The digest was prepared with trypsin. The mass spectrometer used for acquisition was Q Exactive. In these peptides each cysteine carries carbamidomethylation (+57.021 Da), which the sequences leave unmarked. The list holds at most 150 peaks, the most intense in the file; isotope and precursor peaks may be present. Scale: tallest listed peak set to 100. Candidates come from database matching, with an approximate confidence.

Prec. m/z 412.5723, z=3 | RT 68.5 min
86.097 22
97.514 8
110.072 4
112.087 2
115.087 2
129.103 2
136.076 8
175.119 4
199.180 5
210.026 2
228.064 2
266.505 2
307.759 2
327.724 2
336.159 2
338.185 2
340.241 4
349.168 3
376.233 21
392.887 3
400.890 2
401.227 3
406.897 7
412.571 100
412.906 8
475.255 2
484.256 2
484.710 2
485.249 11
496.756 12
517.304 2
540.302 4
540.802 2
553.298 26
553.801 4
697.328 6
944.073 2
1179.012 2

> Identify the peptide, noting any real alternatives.
LLRRPDFYR
Probability: 99%

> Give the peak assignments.
175.119 (y1) | 338.185 (y2) | 485.249 (y3) | 697.328 (y5) | 349.168 (y5^2+) | 376.233 (b6^2+) | 496.756 (y7-17^2+) | 553.298 (y8-17^2+) | 199.180 (a2) | 406.897 (parent-17^3+) | 412.571 (parent^3+) | 86.097 (imm. L/I) | 112.087 (imm. R-17) | 136.076 (imm. Y) | 412.906 (parent^3+ 13C) | 553.801 (y8-17^2+ 13C)